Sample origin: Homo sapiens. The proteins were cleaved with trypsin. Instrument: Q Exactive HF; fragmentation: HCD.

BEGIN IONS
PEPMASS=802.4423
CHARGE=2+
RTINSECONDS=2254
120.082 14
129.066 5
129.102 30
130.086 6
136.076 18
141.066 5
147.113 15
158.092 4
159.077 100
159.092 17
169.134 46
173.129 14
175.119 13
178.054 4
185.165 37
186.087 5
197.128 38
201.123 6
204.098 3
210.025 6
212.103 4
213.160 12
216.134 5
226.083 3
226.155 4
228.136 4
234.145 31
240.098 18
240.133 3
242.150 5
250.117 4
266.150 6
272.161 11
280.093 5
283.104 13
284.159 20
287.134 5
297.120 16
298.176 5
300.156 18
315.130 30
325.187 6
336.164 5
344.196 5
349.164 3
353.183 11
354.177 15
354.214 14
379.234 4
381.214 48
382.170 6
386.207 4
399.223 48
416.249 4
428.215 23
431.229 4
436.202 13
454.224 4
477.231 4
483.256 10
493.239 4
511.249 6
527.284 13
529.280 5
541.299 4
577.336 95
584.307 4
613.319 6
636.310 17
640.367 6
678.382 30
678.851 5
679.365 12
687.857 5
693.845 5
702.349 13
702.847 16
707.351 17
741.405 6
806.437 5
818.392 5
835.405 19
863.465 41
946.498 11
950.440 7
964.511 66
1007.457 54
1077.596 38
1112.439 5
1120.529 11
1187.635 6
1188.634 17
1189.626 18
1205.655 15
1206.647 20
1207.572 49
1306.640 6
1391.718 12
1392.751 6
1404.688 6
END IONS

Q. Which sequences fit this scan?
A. VLE[+57.0215]QLTGQTPVFSK (90%)

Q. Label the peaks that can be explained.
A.
147.113 y1
234.145 y2
381.214 y3
577.336 y5
678.382 y6
806.437 y7
863.465 y8
964.511 y9
1077.596 y10
1205.655 y11
1391.718 y12
213.160 b2
399.223 b3
527.284 b4
640.367 b5
129.102 y1-H2O
130.086 y1-NH3
216.134 y2-H2O
946.498 y9-H2O
1187.635 y11-H2O
1188.634 y11-NH3
1206.647 b11-NH3
185.165 a2
272.161 int LTG
287.134 int TGQ
298.176 int TPV
344.196 int PVF
428.215 int LE[+57.0215]Q
431.229 int PVFS
541.299 int LE[+57.0215]QL
120.082 imm. F

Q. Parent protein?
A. Large ribosomal subunit protein uL5 (RPL11, P62913), residues 39 to 52.

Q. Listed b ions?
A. b2, b3, b4 and b5.